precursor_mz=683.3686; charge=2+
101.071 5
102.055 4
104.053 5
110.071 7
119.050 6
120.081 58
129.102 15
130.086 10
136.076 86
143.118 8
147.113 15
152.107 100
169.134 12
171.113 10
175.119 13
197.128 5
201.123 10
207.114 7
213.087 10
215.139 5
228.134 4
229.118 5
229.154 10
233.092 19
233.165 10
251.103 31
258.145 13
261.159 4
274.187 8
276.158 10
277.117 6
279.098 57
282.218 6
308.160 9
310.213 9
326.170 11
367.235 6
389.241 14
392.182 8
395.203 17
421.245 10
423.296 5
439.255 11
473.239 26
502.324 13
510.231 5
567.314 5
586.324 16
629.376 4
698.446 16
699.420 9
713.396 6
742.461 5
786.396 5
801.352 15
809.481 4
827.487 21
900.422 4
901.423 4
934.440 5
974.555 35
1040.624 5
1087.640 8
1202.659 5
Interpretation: YDIFEK[Crotonyl]LIEK
Est. probability: 99%
PTMs: crotonylation on K6
Monoisotopic mass: 1364.7228 Da
Bond coverage: 9 of 9
Source protein: Ribonucleoside-diphosphate reductase 1 subunit beta (nrdB, P69925)
Ions assigned: 147.11 is y1+, 276.16 is y2+, 389.24 is y3+, 502.32 is y4+, 698.45 is y5+, 827.49 is y6+, 974.56 is y7+, 1087.64 is y8+, 1202.66 is y9+, 279.10 is b2+, 392.18 is b3+, 129.10 is y1-H2O+, 130.09 is y1-NH3+, 258.15 is y2-H2O+, 809.48 is y6-H2O+, 251.10 is a2+, 201.12 is DI-CO internal, 229.12 is DI internal, 233.17 is IF-CO internal, 261.16 is IF internal, 277.12 is FE internal, 282.22 is K[Crotonyl]L-CO internal, 308.16 is EK[Crotonyl]-H2O internal, 310.21 is K[Crotonyl]L internal, 326.17 is EK[Crotonyl] internal, 421.25 is EK[Crotonyl]L-H2O internal, 423.30 is K[Crotonyl]LI internal, 439.26 is EK[Crotonyl]L internal, 473.24 is FEK[Crotonyl] internal, 586.32 is IFEK[Crotonyl] internal, 102.06 is Imm-E, 120.08 is Imm-F, 136.08 is Imm-Y

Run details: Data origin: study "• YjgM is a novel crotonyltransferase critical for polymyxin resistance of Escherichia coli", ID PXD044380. The sample analysed here came from Escherichia coli. Conditions of this sample: material: whole-cell protein; genotype: wild type; extract: crotonyl-lysine peptide enrichment. enzyme=trypsin. These are HCD spectra acquired on Q Exactive.